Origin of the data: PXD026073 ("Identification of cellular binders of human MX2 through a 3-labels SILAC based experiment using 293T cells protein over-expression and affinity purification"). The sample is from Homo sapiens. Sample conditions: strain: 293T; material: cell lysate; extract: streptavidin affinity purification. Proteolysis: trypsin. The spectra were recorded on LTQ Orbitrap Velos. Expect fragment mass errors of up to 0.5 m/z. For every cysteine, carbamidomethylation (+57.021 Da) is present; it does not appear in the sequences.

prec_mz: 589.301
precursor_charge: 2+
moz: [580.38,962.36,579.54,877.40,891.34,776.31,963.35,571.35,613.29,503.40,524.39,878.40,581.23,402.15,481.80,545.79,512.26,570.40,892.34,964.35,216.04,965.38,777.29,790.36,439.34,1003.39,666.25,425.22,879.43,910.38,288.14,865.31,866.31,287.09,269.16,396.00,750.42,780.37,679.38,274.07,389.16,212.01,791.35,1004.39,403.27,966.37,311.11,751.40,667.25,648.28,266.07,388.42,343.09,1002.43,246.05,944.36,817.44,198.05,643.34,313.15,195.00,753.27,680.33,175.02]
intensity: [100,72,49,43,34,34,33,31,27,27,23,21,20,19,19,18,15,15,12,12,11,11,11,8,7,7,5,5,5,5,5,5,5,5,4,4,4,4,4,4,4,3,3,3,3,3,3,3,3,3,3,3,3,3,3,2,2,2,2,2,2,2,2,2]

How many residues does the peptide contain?
Residue count: 10.

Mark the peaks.
175.02: y1 | 288.14: y2 | 425.22: y3 | 512.26: y4 | 613.29: y5 | 776.31: y6 | 891.34: y7 | 962.36: y8 | 481.80: y8(2+) | 545.79: y9(2+) | 216.04: b2 | 287.09: b3 | 402.15: b4 | 666.25: b6 | 753.27: b7 | 1003.39: b9 | 944.36: y8-H2O | 198.05: b2-H2O | 269.16: b3-H2O | 648.28: b6-H2O | 580.38: prec-H2O(2+) | 403.27: b4 iso1 | 667.25: b6 iso1 | 777.29: y6 iso1 | 892.34: y7 iso1 | 963.35: y8 iso1 | 1004.39: b9 iso1

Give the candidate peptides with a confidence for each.
SKADYTSHLR
Match confidence: very high, 99%

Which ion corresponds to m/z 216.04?
Identity of m/z 216.04: b2 - the first 2 residues (SK), charge 1+.